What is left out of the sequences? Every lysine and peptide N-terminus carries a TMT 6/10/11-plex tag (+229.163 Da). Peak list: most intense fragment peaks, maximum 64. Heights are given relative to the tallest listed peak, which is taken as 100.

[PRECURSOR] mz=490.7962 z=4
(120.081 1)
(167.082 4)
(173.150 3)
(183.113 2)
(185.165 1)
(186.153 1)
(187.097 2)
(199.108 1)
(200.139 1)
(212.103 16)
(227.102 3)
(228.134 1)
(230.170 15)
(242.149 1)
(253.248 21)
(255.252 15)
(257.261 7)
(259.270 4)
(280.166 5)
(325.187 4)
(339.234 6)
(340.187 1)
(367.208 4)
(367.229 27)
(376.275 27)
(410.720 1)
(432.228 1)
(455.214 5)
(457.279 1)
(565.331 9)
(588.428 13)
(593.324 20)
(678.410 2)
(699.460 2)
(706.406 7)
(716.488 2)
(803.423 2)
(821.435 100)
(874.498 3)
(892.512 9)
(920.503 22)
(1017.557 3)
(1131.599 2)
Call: HPEIDVPNLQVIK
Probability: 99%
Formula: C84[13C]8H152N20[15N]2O24 | Precursor error: -0.1 ppm | Share of listed intensity explained: 80%
Labelled peaks: int. PE-CO = 199.11; int. NL-CO = 200.14; int. PN = 212.10; int. PE = 227.10; int. NL = 228.13; cleaved tag = 230.17; int. LQ = 242.15; int. PNL = 325.19; a1+ = 339.23; int. PEI = 340.19; b1+ = 367.23; y1+ = 376.28; int. PEID = 455.21; a3+ = 565.33; y3+ = 588.43; b3+ = 593.32; a4+ = 678.41; y4-NH3+ = 699.46; b4+ = 706.41; y4+ = 716.49; b5-H2O+ = 803.42; b5+ = 821.44; a6+ = 892.51; b6+ = 920.50; b7+ = 1017.56; b8+ = 1131.60

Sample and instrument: Organism(s): Lathyrus oleraceus subsp. oleraceus. Recorded for this sample: material: seed protein isolate. Cleaved with trypsin. Analysis was carried out on Q Exactive.